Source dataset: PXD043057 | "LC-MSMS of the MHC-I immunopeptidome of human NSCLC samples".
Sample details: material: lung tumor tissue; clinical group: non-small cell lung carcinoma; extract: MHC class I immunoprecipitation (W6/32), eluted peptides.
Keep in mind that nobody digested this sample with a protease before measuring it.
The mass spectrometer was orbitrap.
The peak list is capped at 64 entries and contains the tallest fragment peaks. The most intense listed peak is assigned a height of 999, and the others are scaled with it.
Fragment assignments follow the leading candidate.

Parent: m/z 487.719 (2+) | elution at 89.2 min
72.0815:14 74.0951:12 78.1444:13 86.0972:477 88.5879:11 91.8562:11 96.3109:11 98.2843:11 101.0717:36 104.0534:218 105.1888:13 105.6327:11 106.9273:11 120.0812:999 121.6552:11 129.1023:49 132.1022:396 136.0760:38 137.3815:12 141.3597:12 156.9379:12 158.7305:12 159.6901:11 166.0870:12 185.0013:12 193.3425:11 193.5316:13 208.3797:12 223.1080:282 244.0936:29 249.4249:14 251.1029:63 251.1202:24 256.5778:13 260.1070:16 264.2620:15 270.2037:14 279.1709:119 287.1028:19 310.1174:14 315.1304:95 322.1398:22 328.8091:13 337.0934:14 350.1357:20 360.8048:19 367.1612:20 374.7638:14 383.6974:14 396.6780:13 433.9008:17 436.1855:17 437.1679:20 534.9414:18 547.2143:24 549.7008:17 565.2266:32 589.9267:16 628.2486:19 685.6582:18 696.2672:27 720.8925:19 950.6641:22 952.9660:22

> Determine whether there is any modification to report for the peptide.
The answer is no.

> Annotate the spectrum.
imm(L/I) (86.0972) | imm(Q) (101.0717) | imm(M) (104.0534) | imm(F) (120.0812) | y1 (132.1022) | imm(Y) (136.0760) | a2 (223.1080) | internal DQ (244.0936) | b2 (251.1029) | internal QM (260.1070) | y2 (279.1709) | internal ADQ (315.1304) | b3 (322.1398) | internal YAD (350.1357) | b4 (437.1679) | b5-H2O (547.2143) | b5 (565.2266) | b6 (696.2672)

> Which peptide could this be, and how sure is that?
  SYADQMFL | 0.99

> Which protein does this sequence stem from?
Short transient receptor potential channel 4-associated protein (TRPC4AP, Q8TEL6), residues 548 to 555.

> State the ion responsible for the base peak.
m/z 120.0812 represents imm(F), namely the immonium ion of phenylalanine.

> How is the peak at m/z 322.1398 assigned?
The peak at m/z 322.1398 is the ion b3, which here means the first 3 residues (SYA), charge 1+.